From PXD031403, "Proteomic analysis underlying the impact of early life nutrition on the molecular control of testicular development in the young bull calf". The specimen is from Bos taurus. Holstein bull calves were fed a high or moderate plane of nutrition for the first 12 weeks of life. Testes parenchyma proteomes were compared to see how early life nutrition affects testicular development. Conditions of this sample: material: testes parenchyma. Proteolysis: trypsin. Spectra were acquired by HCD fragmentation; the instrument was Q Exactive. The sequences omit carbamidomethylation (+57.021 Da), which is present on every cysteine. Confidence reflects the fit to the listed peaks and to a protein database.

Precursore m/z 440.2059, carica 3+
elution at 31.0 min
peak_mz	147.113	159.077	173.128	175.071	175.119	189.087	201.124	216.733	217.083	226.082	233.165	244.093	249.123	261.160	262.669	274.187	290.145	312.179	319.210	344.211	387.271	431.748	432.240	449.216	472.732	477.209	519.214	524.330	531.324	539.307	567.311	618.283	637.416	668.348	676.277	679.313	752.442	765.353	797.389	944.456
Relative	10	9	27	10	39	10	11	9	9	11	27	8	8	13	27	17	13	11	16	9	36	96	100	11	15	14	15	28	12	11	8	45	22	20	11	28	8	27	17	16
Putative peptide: ASSEFEENLHR
Est. probability: 99%
Modified residues: none
Share of listed intensity explained: 17%
Bonds covered: 7 of 10
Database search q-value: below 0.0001
Source protein: Endoplasmic reticulum resident protein 27 (ERP27, Q32L47)
Protein positions: 170-180
Organism: Bos taurus
Measured neutral mass: 1317.596 Da
Annotation:
mz,ion
159.077,b(2)
175.119,y(1)
312.179,y(2)
472.732,y(7)++
539.307,y(4)
668.348,y(5)
797.389,y(6)
944.456,y(7)
Likely co-fragmented peptide: QDLHLVR, charge 2, m/z 440.75; its peaks: b(2) 244.093, y(2) 274.187, y(3) 387.271, y(4) 524.330, y(5) 637.416, y(6) 752.442